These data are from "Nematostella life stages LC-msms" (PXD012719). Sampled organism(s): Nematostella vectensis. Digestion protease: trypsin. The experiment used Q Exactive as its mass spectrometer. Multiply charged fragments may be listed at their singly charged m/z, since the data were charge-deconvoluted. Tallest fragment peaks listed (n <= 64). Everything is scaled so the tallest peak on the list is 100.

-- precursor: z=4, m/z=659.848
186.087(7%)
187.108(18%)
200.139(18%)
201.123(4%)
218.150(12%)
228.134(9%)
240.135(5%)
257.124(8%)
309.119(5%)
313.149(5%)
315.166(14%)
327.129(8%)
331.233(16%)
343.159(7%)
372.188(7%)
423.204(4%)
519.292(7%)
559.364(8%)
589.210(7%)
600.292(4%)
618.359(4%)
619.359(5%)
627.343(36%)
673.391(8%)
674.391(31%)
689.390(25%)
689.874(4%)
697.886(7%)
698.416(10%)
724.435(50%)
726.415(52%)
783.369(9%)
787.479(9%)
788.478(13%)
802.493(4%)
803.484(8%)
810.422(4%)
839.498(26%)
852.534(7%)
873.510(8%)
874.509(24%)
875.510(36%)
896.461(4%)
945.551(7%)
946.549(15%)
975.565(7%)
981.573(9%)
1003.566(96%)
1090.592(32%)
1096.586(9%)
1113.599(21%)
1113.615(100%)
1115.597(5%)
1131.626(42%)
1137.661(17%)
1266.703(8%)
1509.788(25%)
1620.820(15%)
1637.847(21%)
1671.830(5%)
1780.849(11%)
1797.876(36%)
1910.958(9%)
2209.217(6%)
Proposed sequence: LRDIEVLC[Carbamidomethyl]QDQEGVEKPPIIER, probability 99%
Intensity explained: 32%; Cleavages seen: 11 of 21; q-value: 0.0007
Peak annotations: b(5) = 627.34, y(12)^2+ = 697.89, a(6) = 698.42, y(6) = 724.44, b(6) = 726.42, y(14)-18^2+ = 810.42, b(7) = 839.50, y(7) = 852.53, y(8) = 981.57, y(10) = 1137.66, y(11) = 1266.70, y(13) = 1509.79, y(14)-17 = 1620.82, y(14) = 1637.85, y(15)-17 = 1780.85, y(15) = 1797.88, y(16) = 1910.96